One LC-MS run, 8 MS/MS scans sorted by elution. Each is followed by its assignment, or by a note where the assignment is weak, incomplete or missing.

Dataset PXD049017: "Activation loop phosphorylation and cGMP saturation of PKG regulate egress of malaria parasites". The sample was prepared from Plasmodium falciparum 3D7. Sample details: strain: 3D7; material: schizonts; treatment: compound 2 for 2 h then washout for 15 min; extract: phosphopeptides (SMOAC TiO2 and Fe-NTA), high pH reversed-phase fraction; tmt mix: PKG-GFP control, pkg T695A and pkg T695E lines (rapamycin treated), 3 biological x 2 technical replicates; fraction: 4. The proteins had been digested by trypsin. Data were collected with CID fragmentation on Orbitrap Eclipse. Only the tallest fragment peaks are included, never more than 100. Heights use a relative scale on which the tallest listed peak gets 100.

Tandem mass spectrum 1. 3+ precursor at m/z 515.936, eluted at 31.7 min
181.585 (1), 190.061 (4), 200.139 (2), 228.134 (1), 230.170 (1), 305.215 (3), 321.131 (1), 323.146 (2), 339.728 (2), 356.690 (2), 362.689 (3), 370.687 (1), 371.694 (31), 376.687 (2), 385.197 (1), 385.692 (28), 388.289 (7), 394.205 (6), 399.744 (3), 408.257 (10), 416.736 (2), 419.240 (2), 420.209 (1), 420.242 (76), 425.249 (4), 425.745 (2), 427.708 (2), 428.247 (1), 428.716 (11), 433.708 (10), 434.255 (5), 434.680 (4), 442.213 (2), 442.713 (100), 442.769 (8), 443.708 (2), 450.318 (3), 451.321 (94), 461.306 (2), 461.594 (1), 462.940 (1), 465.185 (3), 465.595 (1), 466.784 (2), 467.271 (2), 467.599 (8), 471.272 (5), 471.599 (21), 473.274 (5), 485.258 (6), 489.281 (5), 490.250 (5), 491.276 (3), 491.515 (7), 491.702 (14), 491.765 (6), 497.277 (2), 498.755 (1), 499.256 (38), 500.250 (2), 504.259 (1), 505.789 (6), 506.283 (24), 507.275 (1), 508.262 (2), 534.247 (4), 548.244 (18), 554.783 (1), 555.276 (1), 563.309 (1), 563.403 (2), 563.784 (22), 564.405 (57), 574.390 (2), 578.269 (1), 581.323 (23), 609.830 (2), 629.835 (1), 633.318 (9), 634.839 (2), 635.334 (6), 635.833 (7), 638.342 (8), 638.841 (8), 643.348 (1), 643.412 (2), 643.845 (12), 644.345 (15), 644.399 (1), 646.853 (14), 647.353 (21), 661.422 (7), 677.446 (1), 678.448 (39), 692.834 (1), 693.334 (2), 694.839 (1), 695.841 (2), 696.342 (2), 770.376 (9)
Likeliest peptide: [TMTpro]-DSGS[Phospho]HNLK[TMTpro]
How sure: 99%
Alternatives: none in contention
What each peak is: 451.32 y1, 564.41 y2, 678.45 y3, 339.73 y3^2, 408.26 y4^2, 563.78 y7^2, 420.24 b1, 507.28 b2, 434.68 b5^2, 491.70 b6^2, 548.24 b7^2, 661.42 y3-NH3, 399.74 y4-NH3^2, 442.77 y5-H3PO4^2, 554.78 y7-H2O^2, 555.28 y7-NH3^2, 633.32 b4-H3PO4, 770.38 b5-H3PO4, 385.69 b5-H3PO4^2, 442.71 b6-H3PO4^2, 499.26 b7-H3PO4^2, 200.14 internal-NL-CO, 228.13 internal-NL, 305.22 whole tag

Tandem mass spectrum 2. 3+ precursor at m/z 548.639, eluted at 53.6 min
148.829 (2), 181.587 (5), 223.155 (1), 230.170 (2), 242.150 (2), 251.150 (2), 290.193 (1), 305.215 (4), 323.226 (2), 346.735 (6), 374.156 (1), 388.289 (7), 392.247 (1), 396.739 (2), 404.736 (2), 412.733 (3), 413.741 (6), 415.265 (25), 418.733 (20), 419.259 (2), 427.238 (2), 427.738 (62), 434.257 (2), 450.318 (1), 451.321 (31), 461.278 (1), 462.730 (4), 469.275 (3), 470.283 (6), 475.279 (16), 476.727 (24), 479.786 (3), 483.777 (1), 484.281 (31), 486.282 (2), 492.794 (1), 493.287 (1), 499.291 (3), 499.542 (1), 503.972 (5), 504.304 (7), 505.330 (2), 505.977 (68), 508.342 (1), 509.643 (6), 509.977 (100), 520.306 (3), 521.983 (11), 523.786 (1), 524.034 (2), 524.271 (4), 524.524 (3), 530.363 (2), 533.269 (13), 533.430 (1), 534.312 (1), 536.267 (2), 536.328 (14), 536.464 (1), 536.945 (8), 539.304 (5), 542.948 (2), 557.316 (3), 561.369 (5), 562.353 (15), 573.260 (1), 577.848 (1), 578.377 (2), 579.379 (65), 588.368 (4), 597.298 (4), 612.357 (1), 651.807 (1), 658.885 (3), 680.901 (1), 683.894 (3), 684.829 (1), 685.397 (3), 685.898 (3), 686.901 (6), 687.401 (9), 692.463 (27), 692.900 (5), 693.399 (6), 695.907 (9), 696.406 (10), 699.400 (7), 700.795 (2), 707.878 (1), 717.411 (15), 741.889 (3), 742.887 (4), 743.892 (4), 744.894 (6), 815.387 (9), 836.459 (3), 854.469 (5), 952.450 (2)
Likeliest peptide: [TMTpro]-ST[Phospho]LEHIQK[TMTpro]
How sure: 98%
Alternatives: none in contention
What each peak is: 451.32 y1, 579.38 y2, 290.19 y2^2, 692.46 y3, 346.74 y3^2, 415.27 y4^2, 479.79 y5^2, 536.33 y6^2, 392.25 b1, 573.26 b2, 815.39 b4, 952.45 b5, 476.73 b5^2, 533.27 b6^2, 597.30 b7^2, 561.37 y2-H2O, 562.35 y2-NH3, 577.85 y7-H3PO4^2, 475.28 b2-H3PO4, 588.37 b3-H3PO4, 717.41 b4-H3PO4, 854.47 b5-H3PO4, 427.74 b5-H3PO4^2, 484.28 b6-H3PO4^2, 223.16 internal-HI-CO, 242.15 internal-IQ, 251.15 internal-HI, 305.22 whole tag

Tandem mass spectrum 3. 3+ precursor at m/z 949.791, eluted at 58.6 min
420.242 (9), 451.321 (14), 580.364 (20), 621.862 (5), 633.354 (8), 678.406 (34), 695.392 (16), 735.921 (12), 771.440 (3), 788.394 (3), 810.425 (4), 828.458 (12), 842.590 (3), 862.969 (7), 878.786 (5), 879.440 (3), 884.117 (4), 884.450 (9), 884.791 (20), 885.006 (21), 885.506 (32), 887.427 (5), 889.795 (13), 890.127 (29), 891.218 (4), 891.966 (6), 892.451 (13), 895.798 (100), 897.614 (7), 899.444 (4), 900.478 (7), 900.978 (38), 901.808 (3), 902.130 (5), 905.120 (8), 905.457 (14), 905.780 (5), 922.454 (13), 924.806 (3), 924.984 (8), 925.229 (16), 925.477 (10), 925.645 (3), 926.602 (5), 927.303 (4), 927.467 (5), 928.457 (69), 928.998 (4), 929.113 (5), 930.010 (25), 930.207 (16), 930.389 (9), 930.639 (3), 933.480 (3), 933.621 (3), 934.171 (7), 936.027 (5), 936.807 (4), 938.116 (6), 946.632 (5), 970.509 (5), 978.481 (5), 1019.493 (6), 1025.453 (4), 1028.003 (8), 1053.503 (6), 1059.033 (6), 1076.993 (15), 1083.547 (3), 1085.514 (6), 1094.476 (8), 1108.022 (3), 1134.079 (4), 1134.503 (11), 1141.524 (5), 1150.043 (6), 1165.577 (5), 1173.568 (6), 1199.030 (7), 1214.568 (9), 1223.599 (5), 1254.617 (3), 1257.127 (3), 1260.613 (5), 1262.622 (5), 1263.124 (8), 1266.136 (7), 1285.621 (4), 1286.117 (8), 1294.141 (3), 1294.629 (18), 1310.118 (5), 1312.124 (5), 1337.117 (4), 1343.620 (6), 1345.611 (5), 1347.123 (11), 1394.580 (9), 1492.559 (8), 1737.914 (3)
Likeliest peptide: [TMTpro]-DM[Oxidation]NETNS[Phospho]NADIK[TMTpro]DDEK[TMTpro]
How sure: 90%
Alternatives: [TMTpro]-DM[Oxidation]NET[Phospho]NSNADIK[TMTpro]DDEK[TMTpro] (confidence 5%)
What each peak is, taking the likeliest candidate: 451.32 y1, 580.36 y2, 695.39 y3, 810.43 y4, 621.86 y5^2, 678.41 y6^2, 735.92 y7^2, 771.44 y8^2, 828.46 y9^2, 1214.57 y15^2, 420.24 b1, 1025.45 b6, 1492.56 b10, 1076.99 b13^2, 1134.50 b14^2, 1199.03 b15^2, 862.97 y10-H3PO4^2, 970.51 y12-H3PO4^2, 1165.58 y15-H3PO4^2, 1094.48 b7-H3PO4, 1394.58 b10-H3PO4, 1028.00 b13-H3PO4^2, 1085.51 b14-H3PO4^2, 1150.04 b15-H3PO4^2, 928.46 precursor-CH4SO^3

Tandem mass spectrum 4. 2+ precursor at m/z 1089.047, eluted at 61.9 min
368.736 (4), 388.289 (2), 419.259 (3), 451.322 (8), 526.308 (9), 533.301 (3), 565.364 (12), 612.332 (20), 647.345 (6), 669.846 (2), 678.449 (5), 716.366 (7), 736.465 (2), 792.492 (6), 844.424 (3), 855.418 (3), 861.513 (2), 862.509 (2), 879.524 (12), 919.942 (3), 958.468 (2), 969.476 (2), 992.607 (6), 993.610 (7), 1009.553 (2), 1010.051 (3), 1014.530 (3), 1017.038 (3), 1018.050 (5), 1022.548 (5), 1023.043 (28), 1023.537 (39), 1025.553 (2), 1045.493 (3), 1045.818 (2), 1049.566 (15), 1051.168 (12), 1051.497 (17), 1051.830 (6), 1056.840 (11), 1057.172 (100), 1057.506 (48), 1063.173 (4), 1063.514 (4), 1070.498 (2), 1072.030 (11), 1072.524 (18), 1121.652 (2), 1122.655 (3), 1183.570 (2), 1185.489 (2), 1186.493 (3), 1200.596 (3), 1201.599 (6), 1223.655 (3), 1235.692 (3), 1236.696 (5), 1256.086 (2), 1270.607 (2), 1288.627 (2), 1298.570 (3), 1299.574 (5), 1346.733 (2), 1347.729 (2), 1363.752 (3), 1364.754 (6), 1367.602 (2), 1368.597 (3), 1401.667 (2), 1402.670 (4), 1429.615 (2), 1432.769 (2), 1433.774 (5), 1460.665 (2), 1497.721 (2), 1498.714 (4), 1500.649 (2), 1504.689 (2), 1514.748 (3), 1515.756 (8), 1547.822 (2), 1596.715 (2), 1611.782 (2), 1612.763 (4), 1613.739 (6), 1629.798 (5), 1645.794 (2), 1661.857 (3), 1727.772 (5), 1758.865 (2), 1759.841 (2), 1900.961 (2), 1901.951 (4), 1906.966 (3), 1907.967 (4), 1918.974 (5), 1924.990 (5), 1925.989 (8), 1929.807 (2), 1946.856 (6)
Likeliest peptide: [TMTpro]-NNNS[Phospho]QNELSNINK[TMTpro]
How sure: 99%
Alternatives: none in contention
What each peak is: 451.32 y1, 565.36 y2, 678.45 y3, 792.49 y4, 879.52 y5, 992.61 y6, 1121.65 y7, 1235.69 y8, 1363.75 y9, 419.26 b1, 533.30 b2, 647.35 b3, 1185.49 b7, 1298.57 b8, 861.51 y5-H2O, 1346.73 y9-NH3, 1432.77 y10-H3PO4, 716.37 b4-H3PO4, 844.42 b5-H3PO4, 958.47 b6-H3PO4, 1200.60 b8-H3PO4, 1367.60 b9-H2O, 1401.67 b10-H3PO4, 1514.75 b11-H3PO4, 993.61 y6 M+1, 1186.49 b7 M+1, 1347.73 y9-NH3 M+1, 1368.60 b9-H2O M+1

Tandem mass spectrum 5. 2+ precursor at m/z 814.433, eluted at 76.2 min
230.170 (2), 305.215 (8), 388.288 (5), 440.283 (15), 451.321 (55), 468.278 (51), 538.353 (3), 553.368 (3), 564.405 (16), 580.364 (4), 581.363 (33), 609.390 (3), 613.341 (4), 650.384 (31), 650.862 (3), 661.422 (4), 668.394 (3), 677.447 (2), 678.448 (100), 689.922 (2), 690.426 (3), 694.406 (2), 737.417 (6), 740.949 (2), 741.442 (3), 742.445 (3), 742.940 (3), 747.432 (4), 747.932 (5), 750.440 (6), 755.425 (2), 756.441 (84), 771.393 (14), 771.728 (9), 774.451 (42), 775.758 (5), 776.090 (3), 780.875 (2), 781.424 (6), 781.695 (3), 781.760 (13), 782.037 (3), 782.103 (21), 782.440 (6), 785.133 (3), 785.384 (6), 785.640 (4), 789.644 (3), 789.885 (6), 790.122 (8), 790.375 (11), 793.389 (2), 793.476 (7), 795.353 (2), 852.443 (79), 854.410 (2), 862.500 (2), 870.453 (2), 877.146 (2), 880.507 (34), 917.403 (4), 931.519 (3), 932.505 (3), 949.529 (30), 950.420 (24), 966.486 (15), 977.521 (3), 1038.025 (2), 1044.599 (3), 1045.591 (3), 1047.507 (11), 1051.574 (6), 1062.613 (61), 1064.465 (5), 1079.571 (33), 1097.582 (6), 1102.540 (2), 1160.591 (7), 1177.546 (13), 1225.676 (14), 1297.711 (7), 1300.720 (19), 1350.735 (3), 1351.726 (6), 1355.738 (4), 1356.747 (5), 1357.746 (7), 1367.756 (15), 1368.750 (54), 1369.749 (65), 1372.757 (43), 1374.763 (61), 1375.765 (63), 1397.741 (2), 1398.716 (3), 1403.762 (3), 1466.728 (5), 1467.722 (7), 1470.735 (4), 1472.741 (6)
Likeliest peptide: [TMTpro]-YIS[Phospho]SDNLK[TMTpro]
How sure: 80%
Alternatives: [TMTpro]-YISS[Phospho]DNLK[TMTpro] (confidence 15%)
What each peak is, taking the likeliest candidate: 451.32 y1, 564.41 y2, 678.45 y3, 793.48 y4, 880.51 y5, 1047.51 y6, 1160.59 y7, 468.28 b1, 581.36 b2, 950.42 b5, 1064.47 b6, 1177.55 b7, 661.42 y3-NH3, 862.50 y5-H2O, 949.53 y6-H3PO4, 1062.61 y7-H3PO4, 650.38 b3-H3PO4, 737.42 b4-H3PO4, 852.44 b5-H3PO4, 966.49 b6-H3PO4, 1079.57 b7-H3PO4, 440.28 a1, 553.37 a2, 305.22 whole tag

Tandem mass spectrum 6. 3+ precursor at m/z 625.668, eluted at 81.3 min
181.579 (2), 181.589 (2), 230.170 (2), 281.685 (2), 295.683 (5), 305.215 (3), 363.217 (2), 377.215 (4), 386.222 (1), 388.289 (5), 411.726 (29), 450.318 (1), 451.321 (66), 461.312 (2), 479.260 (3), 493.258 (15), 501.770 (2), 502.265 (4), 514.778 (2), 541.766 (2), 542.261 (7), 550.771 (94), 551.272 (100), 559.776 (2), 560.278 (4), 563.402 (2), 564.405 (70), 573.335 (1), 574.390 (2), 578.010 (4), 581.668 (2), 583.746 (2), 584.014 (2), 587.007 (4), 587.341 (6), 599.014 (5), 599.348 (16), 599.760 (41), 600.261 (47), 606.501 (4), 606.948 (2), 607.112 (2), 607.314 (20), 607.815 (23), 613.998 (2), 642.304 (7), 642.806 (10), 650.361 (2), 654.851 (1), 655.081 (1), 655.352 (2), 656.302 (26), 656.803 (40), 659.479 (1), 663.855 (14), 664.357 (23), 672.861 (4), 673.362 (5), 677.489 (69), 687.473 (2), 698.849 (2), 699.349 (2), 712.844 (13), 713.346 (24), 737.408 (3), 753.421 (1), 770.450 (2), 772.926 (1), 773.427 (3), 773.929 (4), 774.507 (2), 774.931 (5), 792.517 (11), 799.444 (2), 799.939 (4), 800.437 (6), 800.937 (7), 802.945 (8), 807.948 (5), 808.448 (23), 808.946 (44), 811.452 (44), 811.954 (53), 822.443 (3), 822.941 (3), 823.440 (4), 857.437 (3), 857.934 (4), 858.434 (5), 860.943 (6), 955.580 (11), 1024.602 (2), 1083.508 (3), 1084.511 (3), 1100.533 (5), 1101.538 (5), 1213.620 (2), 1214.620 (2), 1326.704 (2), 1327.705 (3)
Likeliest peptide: [TMTpro]-REYS[Phospho]YDILK[TMTpro]
How sure: 99%
Alternatives: none in contention
What each peak is: 451.32 y1, 564.41 y2, 677.49 y3, 792.52 y4, 955.58 y5, 461.31 b1, 295.68 b2^2, 753.42 b3, 377.22 b3^2, 599.76 b6^2, 656.30 b7^2, 712.84 b8^2, 659.48 y3-H2O, 774.51 y4-H2O, 1024.60 y6-H3PO4, 573.34 b2-NH3, 822.44 b4-H3PO4, 411.73 b4-H3PO4^2, 493.26 b5-H3PO4^2, 1100.53 b6-H3PO4, 550.77 b6-H3PO4^2, 1213.62 b7-H3PO4, 607.31 b7-H3PO4^2, 1326.70 b8-H3PO4, 663.86 b8-H3PO4^2, 305.22 whole tag, 551.27 b6-H3PO4^2 M+1, 600.26 b6^2 M+1, 607.82 b7-H3PO4^2 M+1, 656.80 b7^2 M+1, 1101.54 b6-H3PO4 M+1, 1214.62 b7-H3PO4 M+1

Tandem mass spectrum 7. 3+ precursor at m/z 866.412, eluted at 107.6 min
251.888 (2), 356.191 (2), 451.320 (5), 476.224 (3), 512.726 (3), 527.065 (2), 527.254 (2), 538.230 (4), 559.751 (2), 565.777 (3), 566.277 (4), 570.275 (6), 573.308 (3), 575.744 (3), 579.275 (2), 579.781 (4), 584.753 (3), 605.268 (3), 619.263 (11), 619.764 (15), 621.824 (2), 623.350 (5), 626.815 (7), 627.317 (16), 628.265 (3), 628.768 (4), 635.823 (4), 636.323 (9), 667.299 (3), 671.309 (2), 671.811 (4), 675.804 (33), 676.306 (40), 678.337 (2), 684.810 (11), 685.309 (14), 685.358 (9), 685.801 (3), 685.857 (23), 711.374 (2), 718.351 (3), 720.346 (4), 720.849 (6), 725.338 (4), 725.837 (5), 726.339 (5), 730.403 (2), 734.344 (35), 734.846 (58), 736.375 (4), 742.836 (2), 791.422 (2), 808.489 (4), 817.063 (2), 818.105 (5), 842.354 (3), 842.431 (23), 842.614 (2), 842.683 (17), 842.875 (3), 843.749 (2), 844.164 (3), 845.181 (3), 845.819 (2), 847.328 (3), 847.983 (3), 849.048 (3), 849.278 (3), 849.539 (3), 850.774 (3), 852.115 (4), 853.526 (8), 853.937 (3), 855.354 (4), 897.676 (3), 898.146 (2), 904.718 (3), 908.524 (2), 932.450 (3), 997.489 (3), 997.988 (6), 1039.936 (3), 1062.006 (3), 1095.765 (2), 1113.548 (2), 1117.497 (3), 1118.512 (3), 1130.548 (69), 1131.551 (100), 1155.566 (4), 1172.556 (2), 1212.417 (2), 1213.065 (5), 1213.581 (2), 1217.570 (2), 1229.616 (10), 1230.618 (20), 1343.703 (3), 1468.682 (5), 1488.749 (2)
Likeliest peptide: [TMTpro]-AS[Phospho]HENTSGSLVPTDVLEWDR
How sure: 90%
Alternatives: [TMTpro]-ASHENT[Phospho]SGSLVPTDVLEWDR (confidence 5%)
What each peak is, taking the likeliest candidate: 476.22 y3, 605.27 y4, 718.35 y5, 932.45 y7, 1130.55 y9, 565.78 y9^2, 1229.62 y10, 512.73 b6^2, 584.75 b8^2, 628.27 b9^2, 684.81 b10^2, 734.34 b11^2, 711.37 b4-H3PO4, 356.19 b4-H3PO4^2, 575.74 b8-H2O^2, 579.28 b9-H3PO4^2, 619.26 b9-H2O^2, 635.82 b10-H3PO4^2, 675.80 b10-H2O^2, 685.36 b11-H3PO4^2, 725.34 b11-H2O^2, 725.84 b11-NH3^2, 566.28 y9^2 M+1, 619.76 b9-H2O^2 M+1, 628.77 b9^2 M+1, 676.31 b10-H2O^2 M+1, 685.31 b10^2 M+1, 726.34 b11-NH3^2 M+1, 734.85 b11^2 M+1

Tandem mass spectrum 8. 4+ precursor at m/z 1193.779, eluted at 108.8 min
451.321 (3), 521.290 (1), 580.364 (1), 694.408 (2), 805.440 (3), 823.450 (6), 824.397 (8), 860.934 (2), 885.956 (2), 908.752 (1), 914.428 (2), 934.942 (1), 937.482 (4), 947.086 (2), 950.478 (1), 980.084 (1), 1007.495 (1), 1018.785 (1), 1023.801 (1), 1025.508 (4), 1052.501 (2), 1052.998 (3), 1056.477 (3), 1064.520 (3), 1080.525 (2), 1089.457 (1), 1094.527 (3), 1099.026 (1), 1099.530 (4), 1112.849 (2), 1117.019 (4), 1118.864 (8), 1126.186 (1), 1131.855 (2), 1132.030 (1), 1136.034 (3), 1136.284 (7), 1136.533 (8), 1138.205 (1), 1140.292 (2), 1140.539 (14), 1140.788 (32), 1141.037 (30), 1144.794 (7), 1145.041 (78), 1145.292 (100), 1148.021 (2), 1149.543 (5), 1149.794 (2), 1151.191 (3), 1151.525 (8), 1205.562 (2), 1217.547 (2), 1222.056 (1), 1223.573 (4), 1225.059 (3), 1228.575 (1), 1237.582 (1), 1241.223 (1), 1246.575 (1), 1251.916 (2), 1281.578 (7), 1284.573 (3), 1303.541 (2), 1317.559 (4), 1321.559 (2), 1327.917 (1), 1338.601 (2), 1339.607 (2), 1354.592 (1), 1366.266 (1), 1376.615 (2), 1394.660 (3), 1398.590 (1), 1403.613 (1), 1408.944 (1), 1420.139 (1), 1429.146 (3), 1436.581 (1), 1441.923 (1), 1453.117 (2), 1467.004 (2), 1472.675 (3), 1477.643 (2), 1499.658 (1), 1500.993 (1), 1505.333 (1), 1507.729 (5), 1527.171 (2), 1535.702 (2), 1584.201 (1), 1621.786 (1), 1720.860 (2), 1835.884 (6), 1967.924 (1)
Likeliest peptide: [TMTpro]-SETSDINDDLINVDMHEFS[Phospho]NNEK[TMTpro]DES[Phospho]SDENEK[TMTpro]
How sure: 75%
Alternatives: [TMTpro]-SETSDINDDLINVDMHEFS[Phospho]NNEK[TMTpro]DESS[Phospho]DENEK[TMTpro] (confidence 20%)
What each peak is, taking the likeliest candidate: 451.32 y1, 580.36 y2, 694.41 y3, 823.45 y4, 1025.51 y6, 1321.56 y8, 1436.58 y9, 934.94 y10^2, 521.29 b2, 824.40 b5, 937.48 b6, 1281.58 b9, 1394.66 b10, 1621.79 b12, 1720.86 b13, 1835.88 b14, 1052.50 b16^2, 1117.02 b17^2, 1112.85 b23^3, 1151.19 b24^3, 805.44 y4-H2O, 1007.50 y6-H2O, 1094.53 y7-H3PO4, 1223.57 y8-H3PO4, 1303.54 y8-H2O, 1338.60 y9-H3PO4, 885.96 y10-H3PO4^2, 950.48 y11-H3PO4^2, 1064.52 y13-H3PO4^2, 1148.02 y14-H3PO4^2, 1477.64 y19-H3PO4^2, 1527.17 y20-H3PO4^2, 1584.20 y21-H3PO4^2, 1225.06 b19-H3PO4^2, 1053.00 b16^2 M+1, 1151.53 b24^3 M+1, 1339.61 y9-H3PO4 M+1